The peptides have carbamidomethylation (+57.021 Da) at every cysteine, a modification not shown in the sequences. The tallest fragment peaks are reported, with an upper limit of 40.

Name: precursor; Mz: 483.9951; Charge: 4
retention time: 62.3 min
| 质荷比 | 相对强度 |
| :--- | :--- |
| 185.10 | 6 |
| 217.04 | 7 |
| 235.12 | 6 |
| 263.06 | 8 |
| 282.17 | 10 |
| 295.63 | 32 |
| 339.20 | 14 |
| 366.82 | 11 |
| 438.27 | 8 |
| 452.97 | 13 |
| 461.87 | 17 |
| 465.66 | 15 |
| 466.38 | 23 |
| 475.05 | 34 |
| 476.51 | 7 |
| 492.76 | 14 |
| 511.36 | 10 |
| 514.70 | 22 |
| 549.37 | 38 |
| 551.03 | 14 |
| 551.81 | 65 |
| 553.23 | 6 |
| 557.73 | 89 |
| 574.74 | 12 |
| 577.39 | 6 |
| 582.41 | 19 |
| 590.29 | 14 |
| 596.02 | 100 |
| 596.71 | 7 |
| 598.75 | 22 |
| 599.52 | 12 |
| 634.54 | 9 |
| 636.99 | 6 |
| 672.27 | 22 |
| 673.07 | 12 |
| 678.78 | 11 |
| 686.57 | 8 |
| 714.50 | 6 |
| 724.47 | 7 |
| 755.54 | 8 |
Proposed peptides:
1. FDENACVIIR(+10)DDK(+8)GPR(+10)	0.99
PTMs: a heavy SILAC label on R10, a heavy SILAC label on K13 and a heavy SILAC label on R16; Molecular formula: C62[13C]18H129N15[15N]10O27S; Calculated mass: 1931.9518 Da; Mass error: -0.3 ppm; Bond coverage: 12 of 15; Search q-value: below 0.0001; Protein match: Large ribosomal subunit protein uL14 (rplN, A6QJ82); Protein's organism: Staphylococcus aureus
Identified fragments:
- y1, 185.10
- a2, 235.12
- b2, 263.06
- y2, 282.17
- y5++, 295.63
- y3, 339.20
- y9+++, 366.82
- b8-H2O++, 466.38
- b8++ or y4, 475.05
- y8++, 492.76
- y13+++, 514.70
- y9++, 549.37
- y14+++, 557.73
- b5, 577.39
- y5, 590.29
- y15+++, 596.02
- y10++, 598.75
- b11++, 672.27
- y11++, 678.78
- y12++, 714.50

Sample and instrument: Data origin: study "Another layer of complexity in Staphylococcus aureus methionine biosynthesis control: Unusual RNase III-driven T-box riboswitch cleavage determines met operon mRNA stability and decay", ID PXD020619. The origin of the sample is Staphylococcus aureus subsp. aureus str. Newman. Digested with trypsin. Dissociation method: CID. Low-resolution MS/MS; allow 0.5 m/z on fragment masses.